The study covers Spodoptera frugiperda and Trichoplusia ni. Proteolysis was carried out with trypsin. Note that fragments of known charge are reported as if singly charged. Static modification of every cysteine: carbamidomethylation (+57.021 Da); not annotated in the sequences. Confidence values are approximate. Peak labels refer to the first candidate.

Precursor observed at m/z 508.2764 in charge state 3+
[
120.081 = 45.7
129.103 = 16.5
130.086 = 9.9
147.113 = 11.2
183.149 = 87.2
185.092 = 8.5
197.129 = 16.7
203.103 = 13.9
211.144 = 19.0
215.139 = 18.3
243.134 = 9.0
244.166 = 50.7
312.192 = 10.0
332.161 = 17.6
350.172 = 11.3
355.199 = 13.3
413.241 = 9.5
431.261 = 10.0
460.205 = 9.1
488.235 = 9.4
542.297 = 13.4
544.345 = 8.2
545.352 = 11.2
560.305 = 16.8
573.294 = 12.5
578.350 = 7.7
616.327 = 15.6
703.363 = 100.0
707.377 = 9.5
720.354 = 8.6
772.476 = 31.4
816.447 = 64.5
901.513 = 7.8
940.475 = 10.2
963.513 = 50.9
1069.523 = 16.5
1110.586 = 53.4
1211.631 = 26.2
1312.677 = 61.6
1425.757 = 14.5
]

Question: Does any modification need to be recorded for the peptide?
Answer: Nope.

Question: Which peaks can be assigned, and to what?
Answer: {"y1 +K": 147.11, "y2 +P": 244.17, "y4 +DE": 488.24, "y5 +K": 616.33, "y6 +S": 703.36, "y7 +I": 816.45, "y8 +F": 963.51, "y9 +F": 1110.59, "y10 +T": 1211.63, "y11 +T": 1312.68, "y12 +I": 1425.76, "b2 +PI": 211.14, "b3 +T": 312.19, "b4 +T": 413.24, "b5 +F": 560.31, "b6 +F": 707.38, "y1-H2O": 129.10, "y1-NH3": 130.09, "y3-H2O": 355.20, "b5-H2O": 542.30, "a2": 183.15, "int TT-H2O": 185.09, "int IT-H2O": 197.13, "int TT": 203.10, "int IT": 215.14, "int TTF-H2O": 332.16, "int TTF": 350.17, "int SKDE": 460.21, "imm(F)": 120.08}

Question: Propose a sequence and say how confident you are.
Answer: PITTFFISKDEPK (confident)

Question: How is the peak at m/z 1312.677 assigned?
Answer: m/z 1312.677 is identified as y11, representing the last 11 residues (TTFFISKDEPK), charge 1+.

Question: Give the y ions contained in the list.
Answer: y1, y2, y4, y5, y6, y7, y8, y9, y10, y11 and y12.

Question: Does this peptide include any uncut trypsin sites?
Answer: 1 missed, following K9.

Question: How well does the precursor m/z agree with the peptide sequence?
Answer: -0.3 ppm, based on a calculated m/z of 508.2766.